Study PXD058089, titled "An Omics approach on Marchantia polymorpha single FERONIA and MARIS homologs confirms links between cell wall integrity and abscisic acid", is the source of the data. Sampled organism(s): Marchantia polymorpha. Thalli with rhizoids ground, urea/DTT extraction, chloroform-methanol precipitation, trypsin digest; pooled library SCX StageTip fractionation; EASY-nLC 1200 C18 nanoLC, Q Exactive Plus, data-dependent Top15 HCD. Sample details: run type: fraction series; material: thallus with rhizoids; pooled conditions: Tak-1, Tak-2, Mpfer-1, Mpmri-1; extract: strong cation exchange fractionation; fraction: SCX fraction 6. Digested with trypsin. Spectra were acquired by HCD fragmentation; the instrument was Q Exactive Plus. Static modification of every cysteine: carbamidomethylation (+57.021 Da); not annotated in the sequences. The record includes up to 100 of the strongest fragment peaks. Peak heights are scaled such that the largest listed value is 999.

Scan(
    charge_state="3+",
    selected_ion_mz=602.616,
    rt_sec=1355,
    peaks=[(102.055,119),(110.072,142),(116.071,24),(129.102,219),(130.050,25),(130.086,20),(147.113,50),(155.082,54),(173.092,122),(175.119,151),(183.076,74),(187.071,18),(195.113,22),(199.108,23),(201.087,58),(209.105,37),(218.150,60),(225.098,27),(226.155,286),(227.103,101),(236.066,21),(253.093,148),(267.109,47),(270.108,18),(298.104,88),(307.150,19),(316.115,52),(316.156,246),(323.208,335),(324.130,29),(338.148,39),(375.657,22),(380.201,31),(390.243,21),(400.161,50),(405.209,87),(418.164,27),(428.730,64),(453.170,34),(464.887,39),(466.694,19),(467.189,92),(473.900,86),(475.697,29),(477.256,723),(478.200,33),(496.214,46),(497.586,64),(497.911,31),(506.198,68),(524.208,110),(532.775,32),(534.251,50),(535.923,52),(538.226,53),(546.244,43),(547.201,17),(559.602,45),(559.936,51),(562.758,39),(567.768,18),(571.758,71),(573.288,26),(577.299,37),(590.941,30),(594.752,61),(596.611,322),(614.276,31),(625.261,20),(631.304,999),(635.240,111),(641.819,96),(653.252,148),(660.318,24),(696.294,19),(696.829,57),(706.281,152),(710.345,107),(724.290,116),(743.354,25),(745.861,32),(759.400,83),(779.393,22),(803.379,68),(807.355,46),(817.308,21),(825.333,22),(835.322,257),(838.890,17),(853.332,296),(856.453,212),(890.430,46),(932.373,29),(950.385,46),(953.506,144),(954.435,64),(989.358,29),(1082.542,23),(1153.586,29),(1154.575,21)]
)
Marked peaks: y_1 at 175.12, y_3 at 405.21, y_4 at 534.25, y_5 at 631.30, y_5^2+ at 316.16, y_6 at 759.40, y_6^2+ at 380.20, y_7 at 856.45, y_7^2+ at 428.73, y_8 at 953.51, y_8^2+ at 477.26, y_9 at 1082.54, y_10 at 1153.59, y_10^2+ at 577.30, y_11^2+ at 641.82, y_12^2+ at 710.35, y_13^2+ at 745.86, y_14^2+ at 803.38, y_14^3+ at 535.92, y_15^2+ at 838.89, y_15^3+ at 559.60, b_2 at 201.09, b_3 at 316.12, b_5 at 524.21, b_6 at 653.25, b_7 at 724.29, b_8 at 853.33, b_9 at 950.39, b_9^2+ at 475.70, y_5-17 at 614.28, y_5-18^2+ at 307.15, y_9-18^2+ at 532.78, b_2-18 at 183.08, b_3-18 at 298.10, b_5-18 at 506.20, b_6-18 at 635.24, b_7-18 at 706.28, b_8-18 at 835.32, b_8-18^2+ at 418.16, b_9-18 at 932.37, b_9-18^2+ at 466.69, b_15-18^2+ at 807.36, a_1 at 102.06, a_2 at 173.09, a_5 at 496.21, a_6 at 625.26, a_7 at 696.29, a_8 at 825.33, precursor-18^3+ at 596.61, int(AD) at 187.07, int(PP) at 195.11, int(EP-28) at 199.11, int(AH) at 209.11, int(PK) at 226.16, int(EP) at 227.10, int(HE) at 267.11, int(PPK) at 323.21, int(DAH) at 324.13, int(AHE) at 338.15, int(DAHE) at 453.17, int(HEAE) at 467.19, imm. H at 110.07, y_15^3+ M+1 at 559.94
Peptide call: EADAHEAEPPKPETER - high, 99%
Modifications: none
Formula: C75H116N22O30
Calculated mass: 1804.8228 Da
Intensity explained: 81%
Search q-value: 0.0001
Observed mass: 1804.826 Da
Order not shown by the fragments: T14-E15